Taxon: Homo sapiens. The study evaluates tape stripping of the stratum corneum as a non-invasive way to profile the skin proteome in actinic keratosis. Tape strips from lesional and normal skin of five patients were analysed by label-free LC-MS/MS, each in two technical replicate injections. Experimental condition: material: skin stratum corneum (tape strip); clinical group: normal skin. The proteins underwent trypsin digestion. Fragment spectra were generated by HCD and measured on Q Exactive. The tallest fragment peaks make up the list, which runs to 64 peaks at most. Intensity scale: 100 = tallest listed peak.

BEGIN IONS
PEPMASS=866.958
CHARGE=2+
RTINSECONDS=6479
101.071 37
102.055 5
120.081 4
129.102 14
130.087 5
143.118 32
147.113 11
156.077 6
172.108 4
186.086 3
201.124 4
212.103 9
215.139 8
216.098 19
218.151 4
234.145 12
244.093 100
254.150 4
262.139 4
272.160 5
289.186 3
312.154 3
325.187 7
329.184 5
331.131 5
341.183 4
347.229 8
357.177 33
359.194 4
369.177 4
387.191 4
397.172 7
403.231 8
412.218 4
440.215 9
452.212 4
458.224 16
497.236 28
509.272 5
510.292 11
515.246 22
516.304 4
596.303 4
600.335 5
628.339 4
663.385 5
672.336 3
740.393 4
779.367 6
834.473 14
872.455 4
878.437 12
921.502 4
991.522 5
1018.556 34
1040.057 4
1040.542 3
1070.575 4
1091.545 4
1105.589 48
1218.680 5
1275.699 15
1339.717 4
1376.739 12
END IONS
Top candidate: (cam)-ADLTGISPSPNLYLSK
How sure: 0.75
Annotation: 101.071 = a_1; 129.102 = y_1-H2O; 130.087 = y_1-NH3; 147.113 = y_1; 201.124 = internal-IS; 212.103 = internal-PN; 215.139 = internal-LT; 216.098 = a_2; 234.145 = y_2; 244.093 = b_2; 254.150 = internal-LTG-H2O; 272.160 = internal-LTG; 325.187 = internal-PNL; 329.184 = a_3; 347.229 = y_3; 357.177 = b_3; 359.194 = internal-TGIS; 369.177 = internal-SPSP; 412.218 = internal-SPNL; 440.215 = b_4-H2O; 458.224 = b_4; 497.236 = b_5-H2O; 509.272 = internal-PSPNL; 510.292 = y_4; 515.246 = b_5; 672.336 = internal-PSPNLY; 834.473 = y_7; 921.502 = y_8; 1018.556 = y_9; 1105.589 = y_10; 1218.680 = y_11; 1275.699 = y_12; 1376.739 = y_13